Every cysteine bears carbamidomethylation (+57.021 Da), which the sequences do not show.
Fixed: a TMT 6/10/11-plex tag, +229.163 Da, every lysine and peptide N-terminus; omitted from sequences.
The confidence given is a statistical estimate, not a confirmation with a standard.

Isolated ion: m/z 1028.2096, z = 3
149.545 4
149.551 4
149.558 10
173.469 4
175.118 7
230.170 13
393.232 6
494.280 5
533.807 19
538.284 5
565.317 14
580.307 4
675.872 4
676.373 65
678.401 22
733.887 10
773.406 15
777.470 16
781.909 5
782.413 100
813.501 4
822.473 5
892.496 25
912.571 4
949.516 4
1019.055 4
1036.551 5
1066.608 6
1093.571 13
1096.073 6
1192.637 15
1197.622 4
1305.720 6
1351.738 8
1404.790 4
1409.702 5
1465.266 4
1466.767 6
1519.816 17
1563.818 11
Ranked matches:
* YTAIVDGSGVLVDPN[Deamidated]GIDKEELYR, 0.99
Mods: deamidation on N15
Theoretical neutral mass: 3081.6276 Da
Bonds covered: 18 of 23
Protein: NAD-specific glutamate dehydrogenase (CTHT_0027020, G0S6V6)
Protein positions: 791-814
Protein's organism: Chaetomium thermophilum
Neutral mass: 3081.607 Da
Order taken from the database: G16-D18, K19-E20, E21-Y23
Annotation: 175.118 y1, 230.170 tag ion, 393.232 b1, 494.280 b2, 533.807 y6^2, 565.317 b3, 580.307 y4, 676.373 y9^2, 678.401 b4, 733.887 y10^2, 773.406 y11-18^2, 777.470 b5, 782.413 y11^2, 892.496 b6, 949.516 b7, 1036.551 b8, 1066.608 y6, 1093.571 b9, 1096.073 y18^2, 1192.637 b10, 1305.720 b11, 1351.738 y9, 1404.790 b12, 1466.767 y10, 1519.816 b13, 1563.818 y11

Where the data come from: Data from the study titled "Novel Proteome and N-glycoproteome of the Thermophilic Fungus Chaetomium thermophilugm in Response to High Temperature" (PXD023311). Organism: Thermochaetoides thermophila. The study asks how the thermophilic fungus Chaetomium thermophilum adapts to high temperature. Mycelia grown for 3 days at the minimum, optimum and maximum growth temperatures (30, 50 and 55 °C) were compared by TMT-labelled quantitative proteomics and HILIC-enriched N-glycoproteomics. Protease: trypsin. Precursors were fragmented using HCD; instrument: Q Exactive Plus.